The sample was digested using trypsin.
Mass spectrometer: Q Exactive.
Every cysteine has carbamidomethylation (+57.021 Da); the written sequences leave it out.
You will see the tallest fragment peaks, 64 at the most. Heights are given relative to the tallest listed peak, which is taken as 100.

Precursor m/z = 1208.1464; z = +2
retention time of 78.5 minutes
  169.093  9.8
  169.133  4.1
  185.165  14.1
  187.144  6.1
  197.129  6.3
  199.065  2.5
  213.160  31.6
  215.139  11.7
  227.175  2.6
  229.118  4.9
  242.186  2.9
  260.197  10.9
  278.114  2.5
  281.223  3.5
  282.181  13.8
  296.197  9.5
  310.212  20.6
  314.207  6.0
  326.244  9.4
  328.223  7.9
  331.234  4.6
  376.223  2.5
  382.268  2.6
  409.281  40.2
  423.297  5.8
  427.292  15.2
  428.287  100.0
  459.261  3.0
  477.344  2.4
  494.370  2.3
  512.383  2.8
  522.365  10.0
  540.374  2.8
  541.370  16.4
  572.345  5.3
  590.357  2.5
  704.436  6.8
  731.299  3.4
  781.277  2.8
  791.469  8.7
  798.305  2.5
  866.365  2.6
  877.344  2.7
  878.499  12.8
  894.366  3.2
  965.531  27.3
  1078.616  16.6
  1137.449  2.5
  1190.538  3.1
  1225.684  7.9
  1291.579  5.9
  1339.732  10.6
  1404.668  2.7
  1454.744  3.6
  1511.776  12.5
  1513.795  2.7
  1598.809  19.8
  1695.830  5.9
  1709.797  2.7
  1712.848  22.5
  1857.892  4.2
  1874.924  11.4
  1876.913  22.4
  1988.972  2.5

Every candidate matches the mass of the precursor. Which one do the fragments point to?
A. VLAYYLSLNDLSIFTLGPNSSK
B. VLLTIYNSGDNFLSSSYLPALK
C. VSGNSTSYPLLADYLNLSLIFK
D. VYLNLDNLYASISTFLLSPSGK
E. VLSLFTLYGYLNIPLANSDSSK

The answer is VLLTIYNSGDNFLSSSYLPALK, option B.

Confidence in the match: firm
Peaks accounted for: 185.165 (a2), 187.144 (int(LT-CO)), 197.129 (int(LT-H2O)), 213.160 (b2), 215.139 (int(LT)), 227.175 (int(LL)), 242.186 (y2-H2O), 260.197 (y2), 278.114 (int(YN)), 282.181 (int(LPA)), 310.212 (int(LLT-H2O)), 314.207 (y3-NH3), 326.244 (b3), 328.223 (int(LLT)), 331.234 (y3), 409.281 (b4-H2O), 427.292 (b4), 428.287 (y4), 512.383 (a5), 522.365 (b5-H2O), 540.374 (b5), 541.370 (y5), 704.436 (y6), 791.469 (y7), 878.499 (y8), 965.531 (y9), 1078.616 (y10), 1225.684 (y11), 1339.732 (y12), 1454.744 (y13), 1511.776 (y14), 1598.809 (y15), 1695.830 (y16-NH3), 1712.848 (y16), 1857.892 (b17-NH3), 1874.924 (b17)